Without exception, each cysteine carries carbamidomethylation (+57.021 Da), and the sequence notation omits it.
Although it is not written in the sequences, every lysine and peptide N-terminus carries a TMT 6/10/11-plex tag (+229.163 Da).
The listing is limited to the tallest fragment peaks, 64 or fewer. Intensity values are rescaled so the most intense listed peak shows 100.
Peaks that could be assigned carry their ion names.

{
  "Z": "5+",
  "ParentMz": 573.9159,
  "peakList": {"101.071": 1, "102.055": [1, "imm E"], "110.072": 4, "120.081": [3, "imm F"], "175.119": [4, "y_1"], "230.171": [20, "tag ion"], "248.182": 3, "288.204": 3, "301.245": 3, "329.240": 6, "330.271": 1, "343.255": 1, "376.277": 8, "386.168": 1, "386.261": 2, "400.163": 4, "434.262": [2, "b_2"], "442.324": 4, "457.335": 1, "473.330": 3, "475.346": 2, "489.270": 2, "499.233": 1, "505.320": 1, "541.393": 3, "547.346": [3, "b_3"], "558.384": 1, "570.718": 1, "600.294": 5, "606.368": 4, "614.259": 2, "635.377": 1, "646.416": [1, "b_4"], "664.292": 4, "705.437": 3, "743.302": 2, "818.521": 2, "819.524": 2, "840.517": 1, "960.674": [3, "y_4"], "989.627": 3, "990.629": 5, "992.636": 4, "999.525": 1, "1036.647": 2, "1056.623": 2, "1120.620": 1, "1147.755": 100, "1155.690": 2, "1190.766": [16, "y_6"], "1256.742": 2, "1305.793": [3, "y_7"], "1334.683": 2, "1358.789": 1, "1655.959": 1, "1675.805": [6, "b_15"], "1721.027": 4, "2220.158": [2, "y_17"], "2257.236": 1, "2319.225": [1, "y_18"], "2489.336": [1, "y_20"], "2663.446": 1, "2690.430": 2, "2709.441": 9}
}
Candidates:
  FGIVTSSAGTGTTEDTEAKKR plus a sodium ion in place of a proton (+21.982 Da), site not determined | 0.40
  another sequence or form | 0.60
Neutral mass: 2864.543 Da

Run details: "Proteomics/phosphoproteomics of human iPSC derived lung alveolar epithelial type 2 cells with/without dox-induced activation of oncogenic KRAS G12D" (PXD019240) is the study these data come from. The sample analysed here came from Homo sapiens. Experimental condition: strain: iPSC line with NKX2-1 GFP and SFTPC tdTomato reporters; material: iPSC-derived alveolar epithelial type 2 cells; genotype: doxycycline-inducible KRAS G12D in AAVS1; extract: whole proteome; tmt mix: doxycycline vs vehicle. Digested with trypsin. Instrument for these spectra: Q Exactive HF-X. Multiply charged fragments may be listed at their singly charged m/z, since the data were charge-deconvoluted.